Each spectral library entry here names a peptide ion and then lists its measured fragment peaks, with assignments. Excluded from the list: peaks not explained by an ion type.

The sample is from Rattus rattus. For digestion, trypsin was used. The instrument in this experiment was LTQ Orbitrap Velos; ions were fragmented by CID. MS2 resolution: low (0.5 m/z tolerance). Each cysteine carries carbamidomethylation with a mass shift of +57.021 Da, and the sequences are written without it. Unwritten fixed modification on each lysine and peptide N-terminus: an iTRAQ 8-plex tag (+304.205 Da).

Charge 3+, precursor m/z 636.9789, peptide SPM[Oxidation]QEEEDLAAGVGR
232.2 15 y2
331.3 11 y3
388.3 56 y4
389.4 9 y4 isotope
392.3 23 b1
459.3 44 y5
460.3 8 y5 isotope
489.3 6 b2
530.2 38 y6
531.3 9 y6 isotope
567.3 5 b7-H2O²⁺
608.4 7 a3
643.4 5 y7
690.5 56 b9²⁺
717.0 10 b10-H2O²⁺
726.1 100 b10²⁺
752.6 5 b11-H2O²⁺
758.5 7 y8
759.5 12 y14²⁺
761.6 57 b11²⁺
764.5 5 b4
790.1 44 b12²⁺
839.7 38 b13²⁺
868.1 7 b14²⁺
875.4 11 b5-H2O
887.5 5 y9
1266.5 8 b8
Confidence: very strong

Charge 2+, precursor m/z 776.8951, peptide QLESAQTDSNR
359.3 13 y3-NH3
376.3 83 y3
433.3 91 b1
518.5 12 a2
546.4 32 b2
592.3 15 y5
675.4 51 b3
676.4 12 b3 isotope
720.5 23 y6
744.6 25 b4-H2O
745.6 10 b4-H2O isotope
791.4 22 y7
833.6 14 b5
878.5 84 y8
879.5 27 y8 isotope
961.6 25 b6
989.5 18 y9-H2O
1007.5 60 y9
1008.5 24 y9 isotope
1103.6 11 y10-NH3
1120.6 100 y10
1121.6 43 y10 isotope
1177.6 63 b8
1178.6 26 b8 isotope
1378.7 10 b10
Confidence: very strong

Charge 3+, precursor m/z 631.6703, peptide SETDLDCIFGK
328.4 10 y3²⁺
451.5 16 y1
452.4 6 y1 isotope
464.9 4 y5²⁺
508.4 79 y2
509.4 11 y2 isotope
563.4 20 b7²⁺
655.5 100 y3
656.5 21 y3 isotope
693.6 20 b9²⁺
722.1 6 b10²⁺
737.4 6 b4
768.5 7 y4
850.6 9 b5
965.6 7 b6
1125.6 22 b7
1126.6 10 b7 isotope
1238.6 13 b8
1239.6 6 b8 isotope
Confidence: strong